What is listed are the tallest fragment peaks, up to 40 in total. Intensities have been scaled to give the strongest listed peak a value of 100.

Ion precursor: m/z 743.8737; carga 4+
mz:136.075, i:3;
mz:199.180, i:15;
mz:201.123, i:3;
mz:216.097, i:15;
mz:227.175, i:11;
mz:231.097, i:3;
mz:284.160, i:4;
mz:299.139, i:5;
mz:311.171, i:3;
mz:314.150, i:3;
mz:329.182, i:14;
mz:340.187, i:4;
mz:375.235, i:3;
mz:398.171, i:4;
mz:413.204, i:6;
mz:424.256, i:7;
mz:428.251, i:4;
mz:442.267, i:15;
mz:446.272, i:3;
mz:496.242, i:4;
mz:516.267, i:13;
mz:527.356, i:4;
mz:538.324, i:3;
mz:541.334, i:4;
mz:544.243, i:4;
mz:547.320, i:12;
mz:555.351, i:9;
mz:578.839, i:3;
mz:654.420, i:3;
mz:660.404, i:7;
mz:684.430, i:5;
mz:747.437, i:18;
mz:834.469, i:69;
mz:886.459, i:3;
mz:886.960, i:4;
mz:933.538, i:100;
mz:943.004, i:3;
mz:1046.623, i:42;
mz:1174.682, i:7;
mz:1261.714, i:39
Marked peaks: 684.430 = y6; 886.459 = y16^2; 943.004 = y17^2 +L; 398.171 = b3 +YYA; 1174.682 = y11-NH3; 299.139 = a2; 136.075 = imm Y; 886.960 = y16^2 iso1
First choice: YYALC(+57.02)GFGGVLSC(+119.00)GLTHTAVVPLDLVK (confidence 25%)
Measured neutral mass: 2971.466 Da

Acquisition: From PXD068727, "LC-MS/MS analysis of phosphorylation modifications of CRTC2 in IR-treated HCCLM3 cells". Taxon: Homo sapiens. The digestion used trypsin. Measured on Orbitrap Eclipse (HCD).